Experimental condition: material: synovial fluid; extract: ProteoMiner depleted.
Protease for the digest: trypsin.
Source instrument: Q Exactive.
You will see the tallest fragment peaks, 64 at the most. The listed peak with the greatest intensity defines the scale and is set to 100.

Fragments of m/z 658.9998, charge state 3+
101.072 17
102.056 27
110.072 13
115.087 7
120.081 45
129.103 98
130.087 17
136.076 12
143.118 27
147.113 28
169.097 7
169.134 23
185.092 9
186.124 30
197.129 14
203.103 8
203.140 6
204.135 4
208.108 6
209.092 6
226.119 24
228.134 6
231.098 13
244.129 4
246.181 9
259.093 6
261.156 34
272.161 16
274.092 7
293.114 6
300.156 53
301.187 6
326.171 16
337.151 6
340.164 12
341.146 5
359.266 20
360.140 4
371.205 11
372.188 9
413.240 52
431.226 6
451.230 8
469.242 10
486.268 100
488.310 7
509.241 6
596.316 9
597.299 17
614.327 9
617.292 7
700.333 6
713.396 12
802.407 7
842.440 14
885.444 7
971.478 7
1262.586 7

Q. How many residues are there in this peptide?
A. It contains 18 residues.

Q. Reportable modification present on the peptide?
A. None.

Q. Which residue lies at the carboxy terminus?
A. Lysine (K).

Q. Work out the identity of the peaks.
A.
y1+ +K 147.113
y2+ +N 261.156
y4+ +PQ 486.268
y5+ +Q 614.327
y6+ +V 713.396
y7+ +E 842.440
y8+ +E 971.478
b2+ +GK 186.124
b8+ 802.407
b12+ 1262.586
y1-H2O+ 129.103
y1-NH3+ 130.087
y2-NH3+ 244.129
y3-H2O+ 371.205
y3-NH3+ 372.188
y4-NH3+ 469.242
y5-NH3+ 597.299
b2-NH3+ 169.097
b9-H2O+ 885.444
int PVE 326.171
int PQN 340.164
int TEE 360.140
int PVESGF 617.292
immonium Q 101.072
immonium E 102.056
immonium F 120.081

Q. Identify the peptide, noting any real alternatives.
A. GKPVESGFTTEEVQPQNK (confidence 0.99)

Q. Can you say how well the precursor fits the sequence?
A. Since the calculated m/z is 658.9971, the error works out to +4.1 ppm.

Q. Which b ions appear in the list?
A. b2, b8 and b12.

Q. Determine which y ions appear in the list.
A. y1, y2, y4, y5, y6, y7 and y8.

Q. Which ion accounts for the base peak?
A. The ion y4+ gives the peak at m/z 486.268; it corresponds to the last 4 residues (PQNK), charge 1+.